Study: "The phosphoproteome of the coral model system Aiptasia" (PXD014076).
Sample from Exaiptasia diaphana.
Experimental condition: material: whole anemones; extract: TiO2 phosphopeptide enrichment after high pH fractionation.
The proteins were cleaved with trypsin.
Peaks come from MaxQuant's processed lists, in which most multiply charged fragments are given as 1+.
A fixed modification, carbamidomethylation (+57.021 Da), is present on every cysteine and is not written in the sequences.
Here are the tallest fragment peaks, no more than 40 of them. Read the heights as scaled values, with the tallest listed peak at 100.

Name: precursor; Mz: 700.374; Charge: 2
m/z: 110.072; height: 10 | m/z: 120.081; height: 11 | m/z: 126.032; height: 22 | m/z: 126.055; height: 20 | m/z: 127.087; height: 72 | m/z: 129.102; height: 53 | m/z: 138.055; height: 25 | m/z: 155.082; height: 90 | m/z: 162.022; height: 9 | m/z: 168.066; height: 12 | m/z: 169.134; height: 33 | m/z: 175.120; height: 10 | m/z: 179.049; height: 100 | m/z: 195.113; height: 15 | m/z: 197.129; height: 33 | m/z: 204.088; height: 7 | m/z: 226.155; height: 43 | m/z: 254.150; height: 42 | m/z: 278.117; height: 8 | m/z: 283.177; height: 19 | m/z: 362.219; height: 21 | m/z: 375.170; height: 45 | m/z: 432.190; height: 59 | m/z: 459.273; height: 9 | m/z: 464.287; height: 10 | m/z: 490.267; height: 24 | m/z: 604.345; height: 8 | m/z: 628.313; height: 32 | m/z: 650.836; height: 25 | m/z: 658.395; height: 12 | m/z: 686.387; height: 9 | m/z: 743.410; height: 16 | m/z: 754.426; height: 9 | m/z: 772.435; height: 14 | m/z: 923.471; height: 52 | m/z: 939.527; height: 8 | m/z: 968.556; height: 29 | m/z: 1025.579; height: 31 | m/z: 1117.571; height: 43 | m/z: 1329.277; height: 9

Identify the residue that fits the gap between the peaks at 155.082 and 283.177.
For a gap of 128.095, the match is lysine (K), with residue mass 128.095.

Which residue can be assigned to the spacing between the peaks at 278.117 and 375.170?
The interval measures 97.053 and matches proline (P), residue mass 97.053.

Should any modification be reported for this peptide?
No modifications to list.

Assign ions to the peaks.
179.05 is y1+ +C, 278.12 is y2+ +V, 375.17 is y3+ +P, 432.19 is y4+ +G, 628.31 is y6+ +PV, 923.47 is y9+ +PPT, 1117.57 is y11+ +PP, 155.08 is b2+ +GP, 283.18 is b3+ +K, 772.44 is b8+, 968.56 is b10+ +PV, 1025.58 is b11+ +G, 362.22 is b4-H2O+, 459.27 is b5-H2O+, 754.43 is b8-H2O+, 127.09 is a2+, 169.13 is PV-CO internal, 195.11 is PP internal, 197.13 is PV internal, 226.16 is PK internal, 254.15 is PVG internal, 490.27 is PPPPT internal

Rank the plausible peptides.
GPKPPPPTPVGPVC (prob. 0.99)

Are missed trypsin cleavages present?
No.

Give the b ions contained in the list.
b2, b3, b8, b10 and b11.

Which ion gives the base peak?
m/z 179.049: y1+, the last residue (C), charge 1+.